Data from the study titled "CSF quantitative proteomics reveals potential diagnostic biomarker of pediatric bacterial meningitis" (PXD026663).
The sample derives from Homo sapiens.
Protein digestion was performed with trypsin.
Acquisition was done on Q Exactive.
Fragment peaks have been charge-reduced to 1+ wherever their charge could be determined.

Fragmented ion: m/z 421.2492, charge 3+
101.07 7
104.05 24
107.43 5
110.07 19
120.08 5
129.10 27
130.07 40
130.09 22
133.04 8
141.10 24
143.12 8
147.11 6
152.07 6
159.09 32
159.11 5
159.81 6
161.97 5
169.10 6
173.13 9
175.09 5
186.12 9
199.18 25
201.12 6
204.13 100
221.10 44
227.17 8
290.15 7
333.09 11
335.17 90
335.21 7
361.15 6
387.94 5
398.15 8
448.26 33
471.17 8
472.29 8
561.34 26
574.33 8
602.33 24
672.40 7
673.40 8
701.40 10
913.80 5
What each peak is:
  104.05 immonium M
  129.10 y(1)-H2O+
  130.09 y(1)-NH3+
  147.11 y(1)+
  159.09 immonium W
  335.17 y(2)+
  361.15 int. SSW
  448.26 y(3)+
  561.34 y(4)+
  574.33 a(5)+
  602.33 b(5)+
  701.40 b(6)+
Candidate: KLSSWVLLM(+57.02)K - 65%; or KLSSWVLLMK(+57.02) - 10%
The site of the modification is ambiguous.
Neutral mass: 1260.726 Da